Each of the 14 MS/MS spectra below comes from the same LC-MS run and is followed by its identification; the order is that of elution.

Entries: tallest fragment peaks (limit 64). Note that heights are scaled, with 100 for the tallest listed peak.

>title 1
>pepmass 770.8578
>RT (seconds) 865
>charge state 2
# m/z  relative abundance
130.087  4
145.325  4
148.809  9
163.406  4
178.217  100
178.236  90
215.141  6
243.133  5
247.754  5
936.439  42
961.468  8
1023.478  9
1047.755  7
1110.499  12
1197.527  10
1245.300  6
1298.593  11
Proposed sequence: ELTSSSPSSSSASASR
Probability correct: 90%
Identified fragments:
936.439,y10
1110.499,y12
1298.593,y14
1197.527,y13
1023.478,y11
215.141,a2
243.133,b2

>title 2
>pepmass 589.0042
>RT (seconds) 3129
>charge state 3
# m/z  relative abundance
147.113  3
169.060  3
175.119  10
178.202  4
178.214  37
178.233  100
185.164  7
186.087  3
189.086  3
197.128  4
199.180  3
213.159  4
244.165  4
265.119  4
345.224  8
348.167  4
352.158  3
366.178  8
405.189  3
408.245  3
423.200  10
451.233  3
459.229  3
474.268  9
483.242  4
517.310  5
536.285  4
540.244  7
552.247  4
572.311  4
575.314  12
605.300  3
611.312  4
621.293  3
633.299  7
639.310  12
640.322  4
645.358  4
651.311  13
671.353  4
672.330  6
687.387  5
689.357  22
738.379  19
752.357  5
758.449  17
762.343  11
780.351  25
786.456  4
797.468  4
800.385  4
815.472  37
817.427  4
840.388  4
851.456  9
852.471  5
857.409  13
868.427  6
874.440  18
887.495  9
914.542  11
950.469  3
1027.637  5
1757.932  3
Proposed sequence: STVHDVVLVGGSTRIPK
Probability correct: 99%
Identified fragments:
815.472,y8
738.379,b7
758.449,y7
639.310,b6
914.542,y9
851.456,b8
540.244,b5
1027.637,y10
244.165,y2
611.312,a6
797.468,y8-H2O
147.113,y1
451.233,internal VHDV
621.293,b6-H2O
408.245,y8 2+
189.086,b2

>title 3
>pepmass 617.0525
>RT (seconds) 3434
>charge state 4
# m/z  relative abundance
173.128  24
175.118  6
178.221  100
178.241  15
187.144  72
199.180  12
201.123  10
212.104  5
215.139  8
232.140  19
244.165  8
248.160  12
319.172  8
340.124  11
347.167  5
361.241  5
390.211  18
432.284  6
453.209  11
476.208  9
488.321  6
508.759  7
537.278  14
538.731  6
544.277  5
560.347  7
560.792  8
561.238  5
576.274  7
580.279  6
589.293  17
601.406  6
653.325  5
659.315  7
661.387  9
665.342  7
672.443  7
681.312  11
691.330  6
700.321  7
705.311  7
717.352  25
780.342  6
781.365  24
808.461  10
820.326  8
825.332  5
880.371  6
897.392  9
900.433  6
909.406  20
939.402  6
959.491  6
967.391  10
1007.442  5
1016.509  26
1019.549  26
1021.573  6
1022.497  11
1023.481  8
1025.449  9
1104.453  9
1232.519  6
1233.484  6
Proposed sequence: TLDTVHHDDFHQPNFTGAAITK
Probability correct: 90%
Identified fragments:
187.144,a2
1019.549,y10
248.160,y2
453.209,internal DTVH
808.461,y8
661.387,y7
215.139,b2
560.347,y6
432.284,y4
361.241,y3

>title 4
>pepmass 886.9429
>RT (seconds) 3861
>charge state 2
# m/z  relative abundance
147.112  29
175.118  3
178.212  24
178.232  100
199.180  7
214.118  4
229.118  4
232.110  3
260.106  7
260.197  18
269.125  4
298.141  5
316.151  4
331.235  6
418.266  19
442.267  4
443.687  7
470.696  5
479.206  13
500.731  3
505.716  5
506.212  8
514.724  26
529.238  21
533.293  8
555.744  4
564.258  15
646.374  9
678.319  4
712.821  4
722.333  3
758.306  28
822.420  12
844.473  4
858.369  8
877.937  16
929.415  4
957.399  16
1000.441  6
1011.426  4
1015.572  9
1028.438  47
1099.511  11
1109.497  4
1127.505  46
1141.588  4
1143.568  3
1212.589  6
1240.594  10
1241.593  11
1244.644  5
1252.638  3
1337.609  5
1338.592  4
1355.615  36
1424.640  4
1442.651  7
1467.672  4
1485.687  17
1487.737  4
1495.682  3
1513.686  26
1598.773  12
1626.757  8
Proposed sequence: ERAGDNDGAAAVLDSAIK
Probability correct: 99%
Identified fragments:
1028.438,b11
1127.505,b12
1355.615,b14
147.112,y1
758.306,b7
514.724,b11 2+
1513.686,b16
529.238,b5
418.266,y4
260.197,y2
1485.687,a16
877.937,parent-H2O 2+
957.399,b10
564.258,b12 2+
479.206,b10 2+
1598.773,a17
822.420,y17 2+
1099.511,a12
1241.593,b13 isotope
1240.594,b13
1015.572,y11
646.374,y6
533.293,y5
1626.757,b17
506.212,b11-NH3 2+
1442.651,b15
443.687,b9 2+
1212.589,a13
331.235,y3
1000.441,a11
1244.644,y13
505.716,b11-H2O 2+
1337.609,b14-H2O
298.141,internal LDS-H2O
470.696,b10-NH3 2+
1109.497,b12-H2O
712.821,b15-H2O 2+
214.118,internal AAA
555.744,b12-NH3 2+
678.319,b14 2+
316.151,internal LDS
1338.592,b14-NH3
1424.640,b15-H2O
229.118,internal LD
269.125,b2-NH3
1487.737,y16
1011.426,b11-NH3
1495.682,b16-H2O

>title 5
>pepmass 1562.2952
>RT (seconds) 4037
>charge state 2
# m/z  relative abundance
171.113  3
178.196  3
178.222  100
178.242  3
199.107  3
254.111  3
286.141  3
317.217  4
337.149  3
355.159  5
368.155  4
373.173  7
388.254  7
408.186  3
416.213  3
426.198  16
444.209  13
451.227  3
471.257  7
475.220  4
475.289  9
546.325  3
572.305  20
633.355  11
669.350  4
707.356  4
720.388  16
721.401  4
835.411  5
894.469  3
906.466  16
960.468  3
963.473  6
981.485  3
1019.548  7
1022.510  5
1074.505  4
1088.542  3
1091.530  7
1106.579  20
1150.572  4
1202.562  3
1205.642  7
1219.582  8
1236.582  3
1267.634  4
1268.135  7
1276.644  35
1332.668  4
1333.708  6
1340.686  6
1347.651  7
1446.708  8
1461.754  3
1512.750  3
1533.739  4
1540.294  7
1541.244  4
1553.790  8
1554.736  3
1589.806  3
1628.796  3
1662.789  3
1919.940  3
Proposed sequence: TPSSAKPPQQQQQQQQQVSLWSSASAAVK
Probability correct: 99%
Identified fragments:
1276.644,y23 2+
572.305,b6
1106.579,y11
720.388,y8
906.466,y9
426.198,b5-H2O
444.209,b5
633.355,y7
475.289,y5
1553.790,parent-NH3 2+
1019.548,y10
471.257,internal PSSAK
1205.642,y12
388.254,y4
1268.135,y23-NH3 2+
373.173,b4
1340.686,y24 2+
1333.708,y13
1022.510,b10
355.159,b4-H2O
1150.572,b11
669.350,b7
1267.634,y23-H2O 2+
317.217,y3
1461.754,y14
546.325,y6
171.113,a2
1589.806,y15
199.107,b2
286.141,b3
1662.789,b15
416.213,a5
451.227,internal PPQQ
894.469,b9

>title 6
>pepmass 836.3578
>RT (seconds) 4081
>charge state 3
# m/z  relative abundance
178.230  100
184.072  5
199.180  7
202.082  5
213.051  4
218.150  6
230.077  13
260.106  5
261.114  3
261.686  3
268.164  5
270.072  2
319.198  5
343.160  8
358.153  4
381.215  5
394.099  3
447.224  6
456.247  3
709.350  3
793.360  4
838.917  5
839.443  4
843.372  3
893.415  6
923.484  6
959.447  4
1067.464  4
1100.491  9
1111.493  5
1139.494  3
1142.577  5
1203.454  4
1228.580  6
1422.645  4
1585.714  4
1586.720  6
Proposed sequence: NDGSGC(cam)MSIYGHKFEDENFTAK
Probability correct: 90%
Identified fragments:
230.077,b2
1100.491,y9
1228.580,y10
218.150,y2
1586.720,y13 isotope
893.415,y15 2+
202.082,a2
319.198,y3
1067.464,y18 2+
213.051,b2-NH3
793.360,y13 2+
1422.645,y12
1585.714,y13
1139.494,y20 2+
709.350,y6
270.072,b3-NH3

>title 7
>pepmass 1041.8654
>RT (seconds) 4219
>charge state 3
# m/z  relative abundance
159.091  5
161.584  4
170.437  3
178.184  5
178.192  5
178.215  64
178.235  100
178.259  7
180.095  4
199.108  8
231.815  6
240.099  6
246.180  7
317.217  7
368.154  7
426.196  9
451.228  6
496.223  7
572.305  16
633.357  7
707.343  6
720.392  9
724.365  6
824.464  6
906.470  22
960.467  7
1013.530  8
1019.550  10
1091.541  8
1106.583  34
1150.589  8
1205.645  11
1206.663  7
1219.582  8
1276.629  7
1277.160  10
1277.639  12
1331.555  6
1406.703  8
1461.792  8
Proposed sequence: TPSSAKPPQQQQQQQQQVSLWSSASAAVK
Probability correct: 90%
Identified fragments:
1106.583,y11
906.470,y9
572.305,b6
1205.645,y12
1019.550,y10
426.196,b5-H2O
720.392,y8
1461.792,y14
1406.703,b13
1150.589,b11
199.108,b2
633.357,y7
1276.629,y23 2+
317.217,y3
246.180,y2
707.343,internal PPQQQQ
451.228,internal PPQQ
159.091,imm W

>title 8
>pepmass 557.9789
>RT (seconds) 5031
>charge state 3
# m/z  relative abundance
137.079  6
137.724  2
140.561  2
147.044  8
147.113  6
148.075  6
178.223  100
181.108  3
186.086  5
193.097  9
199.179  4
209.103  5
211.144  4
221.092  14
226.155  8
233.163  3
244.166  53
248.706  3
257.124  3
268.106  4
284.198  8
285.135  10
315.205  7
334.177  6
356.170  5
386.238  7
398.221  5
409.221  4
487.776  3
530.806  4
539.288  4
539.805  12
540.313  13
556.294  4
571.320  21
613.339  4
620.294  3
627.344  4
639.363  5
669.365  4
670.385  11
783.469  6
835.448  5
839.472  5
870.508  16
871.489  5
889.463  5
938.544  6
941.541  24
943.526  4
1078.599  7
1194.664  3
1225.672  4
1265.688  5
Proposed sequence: YGLIFHASLVGQAAPK
Probability correct: 99%
Identified fragments:
244.166,y2
941.541,y10
571.320,y6
870.508,y9
221.092,b2
539.805,y11 2+
670.385,y7
285.135,internal FH
193.097,a2
226.155,y2-H2O
284.198,internal GLI
315.205,y3
1078.599,y11
386.238,y4
783.469,y8
147.113,y1
334.177,b3
398.221,internal IFH
889.463,b8
209.103,internal HA
356.170,internal FHA
186.086,internal GQ
613.339,y12 2+
1225.672,y12
530.806,y11-H2O 2+
409.221,internal HASL
257.124,internal GQA
181.108,internal HA-CO

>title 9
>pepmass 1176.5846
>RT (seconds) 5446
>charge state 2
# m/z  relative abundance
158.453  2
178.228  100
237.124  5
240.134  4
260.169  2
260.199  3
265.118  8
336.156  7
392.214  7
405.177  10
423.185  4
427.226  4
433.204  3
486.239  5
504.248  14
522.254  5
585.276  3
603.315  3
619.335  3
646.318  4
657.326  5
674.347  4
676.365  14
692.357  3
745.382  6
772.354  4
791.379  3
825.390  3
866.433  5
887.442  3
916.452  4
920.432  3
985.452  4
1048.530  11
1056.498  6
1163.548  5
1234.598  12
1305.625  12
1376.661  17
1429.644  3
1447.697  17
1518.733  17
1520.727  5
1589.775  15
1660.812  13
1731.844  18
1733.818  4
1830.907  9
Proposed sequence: TYASVVAAAAAAAADKEDGGAVSSAK
Probability correct: 99%
Identified fragments:
1731.844,y20
1518.733,y17
1447.697,y16
1376.661,y15
1589.775,y18
676.365,y8
504.248,b5-H2O
1660.812,y19
1234.598,y13
1305.625,y14
1048.530,y11
405.177,b4-H2O
1830.907,y21
265.118,b2
392.214,y4
336.156,b3
745.382,b8-H2O
237.124,a2
866.433,y20 2+
522.254,b5
1163.548,y12
1733.818,b19
423.185,b4
674.347,b7-H2O
603.315,b6-H2O
692.357,b7
791.379,y9
920.432,y10
619.335,y7

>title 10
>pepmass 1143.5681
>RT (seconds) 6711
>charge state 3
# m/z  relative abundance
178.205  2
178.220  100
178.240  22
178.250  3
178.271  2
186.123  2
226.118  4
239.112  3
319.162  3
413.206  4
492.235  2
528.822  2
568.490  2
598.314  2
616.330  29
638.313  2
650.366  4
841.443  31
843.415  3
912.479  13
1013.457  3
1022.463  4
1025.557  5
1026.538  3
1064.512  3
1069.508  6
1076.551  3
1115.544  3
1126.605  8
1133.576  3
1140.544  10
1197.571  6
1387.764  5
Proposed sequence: HTGAGILSM(ox)ANAGPNTNGSQFFITLAPQPSLDGK
Probability correct: 90%
Identified fragments:
841.443,y8
616.330,y6
912.479,y9
1140.544,b12
1126.605,y11
1197.571,b13
1069.508,b11
1025.557,y10
650.366,b7
413.206,internal PSLD
226.118,internal PQ
1013.457,b21-NH3 2+
1076.551,b12-CH4SO
239.112,b2
319.162,y3
1133.576,b13-CH4SO
598.314,y6-H2O
638.313,internal PQPSLD
186.123,y2-H2O

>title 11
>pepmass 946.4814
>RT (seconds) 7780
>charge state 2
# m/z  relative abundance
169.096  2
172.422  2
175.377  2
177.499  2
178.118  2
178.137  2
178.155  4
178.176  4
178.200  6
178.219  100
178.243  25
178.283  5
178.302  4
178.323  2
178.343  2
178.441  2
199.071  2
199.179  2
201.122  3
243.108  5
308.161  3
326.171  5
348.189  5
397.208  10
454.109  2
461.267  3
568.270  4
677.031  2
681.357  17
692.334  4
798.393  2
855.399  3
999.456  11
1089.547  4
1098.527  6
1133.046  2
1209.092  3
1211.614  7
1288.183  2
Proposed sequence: (pyro)-QTIAGNILVGSYC(cam)ALSNK
Probability correct: 99%
Identified fragments:
681.357,b7
999.456,y9
397.208,b4
1211.614,y11
1098.527,y10
326.171,b3
243.108,internal AGN
348.189,y3
568.270,b6
692.334,y6
308.161,b3-H2O
855.399,y7
461.267,y4

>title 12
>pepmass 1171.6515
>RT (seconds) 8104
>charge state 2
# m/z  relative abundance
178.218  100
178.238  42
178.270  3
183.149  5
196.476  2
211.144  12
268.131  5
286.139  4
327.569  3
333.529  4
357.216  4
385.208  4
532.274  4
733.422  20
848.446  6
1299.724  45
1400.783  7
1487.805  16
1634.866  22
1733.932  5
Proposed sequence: LPIPSTVFSTPGALIDSGTVITR
Probability correct: 90%
Identified fragments:
1299.724,y13
1634.866,y16
733.422,y7
1487.805,y15
211.144,b2
1400.783,y14
848.446,y8
1733.932,y17
268.131,internal PST-H2O
183.149,a2
532.274,internal PSTVF
385.208,internal PSTV
286.139,internal PST

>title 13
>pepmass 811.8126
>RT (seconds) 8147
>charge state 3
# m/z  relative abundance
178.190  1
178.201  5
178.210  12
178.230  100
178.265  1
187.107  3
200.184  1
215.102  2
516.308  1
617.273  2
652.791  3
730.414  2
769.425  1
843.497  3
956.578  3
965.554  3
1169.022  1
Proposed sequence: RQLINSGPVIASQLLLVDEVIR
Probability correct: 90%
Identified fragments:
843.497,y7
956.578,y8
965.554,b9
730.414,y6
516.308,y4
769.425,b7

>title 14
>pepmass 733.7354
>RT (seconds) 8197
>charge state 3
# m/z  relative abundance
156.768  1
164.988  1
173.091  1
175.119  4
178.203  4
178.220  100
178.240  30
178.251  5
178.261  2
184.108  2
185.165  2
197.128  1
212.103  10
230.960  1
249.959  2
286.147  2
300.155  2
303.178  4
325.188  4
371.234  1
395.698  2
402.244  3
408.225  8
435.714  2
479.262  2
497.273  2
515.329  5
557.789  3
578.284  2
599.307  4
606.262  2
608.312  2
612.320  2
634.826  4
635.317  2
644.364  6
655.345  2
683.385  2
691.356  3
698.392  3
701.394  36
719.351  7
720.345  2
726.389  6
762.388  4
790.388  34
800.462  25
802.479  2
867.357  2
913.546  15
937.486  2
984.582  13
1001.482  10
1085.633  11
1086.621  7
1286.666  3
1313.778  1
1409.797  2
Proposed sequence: SRM(ox)NTIAPNLTALVGELVGAR
Probability correct: 99%
Identified fragments:
701.394,y7
790.388,b7
800.462,y8
913.546,y9
984.582,y10
1085.633,y11
212.103,internal PN
1001.482,b9
719.351,b6
726.389,b7-CH4SO
515.329,y5
634.826,b12-H2O 2+
303.178,y3
762.388,a7
599.307,b11-H2O 2+
175.119,y1
325.188,internal PNL
557.789,b10 2+
402.244,y4
691.356,a6
937.486,b9-CH4SO
608.312,b11 2+
286.147,y3-NH3
395.698,b7 2+
1409.797,y14
606.262,b5
300.155,internal GEL
435.714,b8-NH3 2+
635.317,b12-NH3 2+
184.108,internal PN-CO
683.385,y7-H2O
497.273,internal PNLTA
173.091,internal TA

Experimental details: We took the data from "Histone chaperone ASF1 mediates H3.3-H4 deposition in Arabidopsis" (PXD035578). Species: Arabidopsis thaliana. Sample conditions: strain: Col-0; method: IP-MS, 140 min gradient, Orbitrap. Protease: trypsin. Fragmentation | HCD.